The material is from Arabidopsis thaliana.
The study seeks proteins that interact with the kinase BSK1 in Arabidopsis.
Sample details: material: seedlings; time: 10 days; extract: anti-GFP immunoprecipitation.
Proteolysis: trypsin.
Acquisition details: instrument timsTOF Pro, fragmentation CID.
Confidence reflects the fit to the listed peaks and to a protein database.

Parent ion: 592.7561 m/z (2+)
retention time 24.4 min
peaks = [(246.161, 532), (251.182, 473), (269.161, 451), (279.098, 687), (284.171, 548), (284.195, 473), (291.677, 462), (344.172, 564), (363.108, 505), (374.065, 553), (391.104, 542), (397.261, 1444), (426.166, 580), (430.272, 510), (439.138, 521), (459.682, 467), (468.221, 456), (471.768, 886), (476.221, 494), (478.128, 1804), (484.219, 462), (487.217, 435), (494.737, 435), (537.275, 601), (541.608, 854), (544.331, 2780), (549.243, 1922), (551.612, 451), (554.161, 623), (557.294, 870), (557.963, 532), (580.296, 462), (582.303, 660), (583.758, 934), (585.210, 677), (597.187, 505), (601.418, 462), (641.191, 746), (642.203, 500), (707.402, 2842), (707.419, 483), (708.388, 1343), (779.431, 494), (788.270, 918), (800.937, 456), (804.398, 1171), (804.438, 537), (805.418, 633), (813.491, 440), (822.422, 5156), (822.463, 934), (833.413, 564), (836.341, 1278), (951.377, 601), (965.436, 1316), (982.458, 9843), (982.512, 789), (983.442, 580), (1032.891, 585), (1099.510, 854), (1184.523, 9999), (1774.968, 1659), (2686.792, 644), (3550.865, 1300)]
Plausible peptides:
1) SDC(+57.02)DYFLHK - 99%
Mods: carbamidomethylation on C3 | Formula: C52H73N13O17S | Precursor error: +0.7 ppm | Intensity explained: 58% | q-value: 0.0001
Matched peaks:
y2 284.17
y3 397.26
y4 544.33
y5 707.40
y6 822.42
y7 982.46
y8(2+) 549.24
b4 478.13
b5 641.19
b6 788.27
y6-18 804.40
y7-17 965.44
precursor-18(2+) 583.76
precursor 1184.52
DYF internal 426.17
DC(+57.02)DY internal 554.16